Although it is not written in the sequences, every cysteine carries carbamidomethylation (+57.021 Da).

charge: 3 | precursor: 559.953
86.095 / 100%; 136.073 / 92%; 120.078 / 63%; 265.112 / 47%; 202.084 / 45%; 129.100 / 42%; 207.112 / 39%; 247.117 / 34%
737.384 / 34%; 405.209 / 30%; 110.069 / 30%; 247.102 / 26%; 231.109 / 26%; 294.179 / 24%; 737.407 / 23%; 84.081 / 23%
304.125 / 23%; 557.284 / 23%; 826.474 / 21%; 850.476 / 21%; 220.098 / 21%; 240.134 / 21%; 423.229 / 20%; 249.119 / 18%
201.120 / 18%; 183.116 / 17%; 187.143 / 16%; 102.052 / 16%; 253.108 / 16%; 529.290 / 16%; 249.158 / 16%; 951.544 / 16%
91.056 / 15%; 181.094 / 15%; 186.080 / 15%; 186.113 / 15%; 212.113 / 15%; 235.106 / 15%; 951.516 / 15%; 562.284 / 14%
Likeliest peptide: EYISSFTLGKEEFK - low, 45% or EYLSSFTLGKEEFK - low, 45%
Precursor neutral mass: 1676.837 Da
Ions assigned, assuming the first:
  294.179 y2
  423.229 y3
  212.113 y3++
  737.384 y6
  850.476 y7
  951.516 y8
  129.100 y1-H2O
  405.209 y3-H2O
  102.052 a1
  265.112 a2
  183.116 internal IS-H2O
  201.120 internal IS
  207.112 internal SF-CO
  231.109 internal FT-H2O
  235.106 internal SF
  249.119 internal FT
  84.081 K-NH3 immonium
  86.095 L/I immonium
  120.078 F immonium
  136.073 Y immonium

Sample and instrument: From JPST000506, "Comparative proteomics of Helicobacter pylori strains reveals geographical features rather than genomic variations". Sample details: organism: Helicobacter pylori. Proteins were subjected to digestion with trypsin.